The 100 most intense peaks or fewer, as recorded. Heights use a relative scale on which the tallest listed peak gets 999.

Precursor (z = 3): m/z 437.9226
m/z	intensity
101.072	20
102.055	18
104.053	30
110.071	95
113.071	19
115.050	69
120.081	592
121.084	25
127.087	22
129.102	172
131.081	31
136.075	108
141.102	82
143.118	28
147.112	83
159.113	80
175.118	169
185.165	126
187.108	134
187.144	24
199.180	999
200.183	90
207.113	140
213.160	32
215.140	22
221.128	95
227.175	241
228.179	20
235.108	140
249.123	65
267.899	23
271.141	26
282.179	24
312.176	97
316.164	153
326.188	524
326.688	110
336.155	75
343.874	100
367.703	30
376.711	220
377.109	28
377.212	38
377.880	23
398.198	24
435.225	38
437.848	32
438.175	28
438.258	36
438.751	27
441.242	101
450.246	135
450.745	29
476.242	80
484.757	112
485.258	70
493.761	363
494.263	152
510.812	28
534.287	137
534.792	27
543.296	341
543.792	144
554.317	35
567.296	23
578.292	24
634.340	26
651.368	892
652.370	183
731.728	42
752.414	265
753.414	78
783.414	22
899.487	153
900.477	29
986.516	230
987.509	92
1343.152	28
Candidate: IIVSFTPK(gg)HR
Confidence: 99%
Next best: -
Mods: a diglycine remnant of ubiquitin on K8; Theoretical neutral mass: 1310.7459 Da; Share of listed intensity explained: 83%; Cleavages seen: 8 of 9; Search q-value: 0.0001; Protein's organism: Mus musculus; Order not fixed by the main ion series: none
Fragment annotation: 110.071 [immonium H]; 120.081 [immonium F]; 121.084 [immonium F isotope]; 159.113 [internal VS-CO]; 175.118 [y1]; 185.165 [internal IV-CO]; 187.108 [internal VS]; 199.180 [a2]; 200.183 [a2 isotope]; 207.113 [internal SF-CO]; 213.160 [internal IV]; 221.128 [internal FT-CO]; 227.175 [b2]; 228.179 [b2 isotope]; 235.108 [internal SF]; 249.123 [internal FT]; 312.176 [y2]; 326.188 [y4 2+]; 326.688 [y4 2+ isotope]; 336.155 [internal SFT]; 367.703 [y5-H2O 2+]; 376.711 [y5 2+]; 377.212 [y5 2+ isotope]; 435.225 [internal VSFT]; 441.242 [y6-H2O 2+]; 450.246 [y6 2+]; 450.745 [y6 2+ isotope]; 484.757 [y7-H2O 2+]; 485.258 [y7-H2O 2+ isotope]; 493.761 [y7 2+]; 494.263 [y7 2+ isotope]; 534.287 [y8-H2O 2+]; 534.792 [y8-H2O 2+ isotope]; 543.296 [y8 2+]; 543.792 [y8 2+ isotope]; 554.317 [y3]; 634.340 [y4-NH3]; 651.368 [y4]; 652.370 [y4 isotope]; 752.414 [y5]; 753.414 [y5 isotope]; 899.487 [y6]; 986.516 [y7]

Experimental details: The sample derives from Mus musculus. The study profiles protein ubiquitination in mouse macrophages polarized by different stimuli. Macrophages treated with PBS (control), LPS (pro-inflammatory) or IL-4 (alternative stimulation) were subjected to ubiquitin-remnant (K-ε-GG) peptide enrichment and label-free LC-MS/MS, one run per condition. Peptides were generated by digestion with trypsin. Precursors were fragmented using HCD; instrument: Q Exactive.